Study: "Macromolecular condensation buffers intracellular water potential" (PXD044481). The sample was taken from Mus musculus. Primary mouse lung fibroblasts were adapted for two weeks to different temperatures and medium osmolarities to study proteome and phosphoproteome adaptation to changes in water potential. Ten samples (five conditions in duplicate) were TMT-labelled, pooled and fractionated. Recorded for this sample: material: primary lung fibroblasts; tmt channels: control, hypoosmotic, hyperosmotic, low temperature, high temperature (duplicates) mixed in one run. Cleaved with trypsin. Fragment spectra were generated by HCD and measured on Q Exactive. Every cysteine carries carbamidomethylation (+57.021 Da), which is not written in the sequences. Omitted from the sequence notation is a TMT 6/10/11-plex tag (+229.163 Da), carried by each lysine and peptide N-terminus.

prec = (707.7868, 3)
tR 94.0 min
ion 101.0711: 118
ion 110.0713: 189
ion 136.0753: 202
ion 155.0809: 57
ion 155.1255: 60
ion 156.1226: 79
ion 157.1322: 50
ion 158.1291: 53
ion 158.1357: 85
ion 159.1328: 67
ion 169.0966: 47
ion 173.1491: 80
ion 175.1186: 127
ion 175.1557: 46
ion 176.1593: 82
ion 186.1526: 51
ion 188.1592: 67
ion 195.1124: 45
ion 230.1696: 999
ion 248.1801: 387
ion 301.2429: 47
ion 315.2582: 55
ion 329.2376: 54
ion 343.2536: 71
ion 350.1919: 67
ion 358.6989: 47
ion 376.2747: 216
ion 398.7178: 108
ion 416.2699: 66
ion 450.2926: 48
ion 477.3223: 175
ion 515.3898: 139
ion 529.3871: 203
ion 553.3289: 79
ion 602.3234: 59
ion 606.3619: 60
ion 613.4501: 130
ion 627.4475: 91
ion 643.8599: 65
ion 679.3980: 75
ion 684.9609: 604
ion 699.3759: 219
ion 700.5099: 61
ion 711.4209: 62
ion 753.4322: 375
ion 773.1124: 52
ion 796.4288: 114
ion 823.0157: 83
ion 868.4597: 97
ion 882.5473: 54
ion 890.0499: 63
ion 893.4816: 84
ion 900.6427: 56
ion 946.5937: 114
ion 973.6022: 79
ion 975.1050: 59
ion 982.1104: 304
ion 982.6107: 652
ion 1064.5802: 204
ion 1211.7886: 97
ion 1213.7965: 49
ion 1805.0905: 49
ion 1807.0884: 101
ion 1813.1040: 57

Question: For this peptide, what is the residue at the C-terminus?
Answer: K, lysine.

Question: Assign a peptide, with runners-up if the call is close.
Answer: LKKPVDFETK, secure, 99%

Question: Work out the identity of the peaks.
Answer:
* 376.2747 = y1 +K
* 477.3223 = y2 +T
* 606.3619 = y3 +E
* 753.4322 = y4 +F
* 868.4597 = y5 +D
* 1064.5802 = y7 +PV
* 711.4209 = y8(2+) +K
* 890.0499 = y9(2+) +K
* 343.2536 = b1 +L
* 700.5099 = b2 +K
* 529.3871 = b3(2+) +K
* 627.4475 = b5(2+) +PV
* 684.9609 = b6(2+) +D
* 823.0157 = b8(2+) +FE
* 315.2582 = a1
* 230.1696 = cleaved tag

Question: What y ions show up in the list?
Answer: y1, y2, y3, y4, y5, y7, y8 and y9.

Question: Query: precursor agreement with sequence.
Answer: Against the calculated m/z of 707.7866, the error is +0.2 ppm.

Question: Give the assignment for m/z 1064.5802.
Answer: The signal at m/z 1064.5802 is annotated y7: the last 7 residues (PVDFETK), charge 1+.

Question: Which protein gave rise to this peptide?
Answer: Cadherin-11 (Cdh11, P55288), residues 331 to 340.